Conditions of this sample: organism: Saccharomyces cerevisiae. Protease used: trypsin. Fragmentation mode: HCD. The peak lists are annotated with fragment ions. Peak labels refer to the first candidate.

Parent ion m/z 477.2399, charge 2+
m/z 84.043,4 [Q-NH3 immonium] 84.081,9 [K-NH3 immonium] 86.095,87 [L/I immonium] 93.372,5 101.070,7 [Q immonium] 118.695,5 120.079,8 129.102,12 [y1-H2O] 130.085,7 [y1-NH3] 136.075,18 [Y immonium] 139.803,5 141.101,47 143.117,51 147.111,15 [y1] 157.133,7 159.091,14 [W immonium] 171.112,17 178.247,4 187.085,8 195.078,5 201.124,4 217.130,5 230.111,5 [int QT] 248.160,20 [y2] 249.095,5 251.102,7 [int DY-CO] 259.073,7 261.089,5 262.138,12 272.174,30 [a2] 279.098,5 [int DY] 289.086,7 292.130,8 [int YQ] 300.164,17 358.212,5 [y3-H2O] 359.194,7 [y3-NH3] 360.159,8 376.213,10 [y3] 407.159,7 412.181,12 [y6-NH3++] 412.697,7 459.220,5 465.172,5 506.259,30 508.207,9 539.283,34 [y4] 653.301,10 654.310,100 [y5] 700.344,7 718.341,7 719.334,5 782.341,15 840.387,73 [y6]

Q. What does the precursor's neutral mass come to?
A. 952.465 Da, obtained as 2 × (m/z − 1.00728).

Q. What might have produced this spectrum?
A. IWDYQTK
Match probability: 0.99

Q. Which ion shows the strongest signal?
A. m/z 654.310 is y5: the last 5 residues (DYQTK), charge 1+.

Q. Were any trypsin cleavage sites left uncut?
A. No site was missed.

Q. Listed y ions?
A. y1, y2, y3, y4, y5 and y6.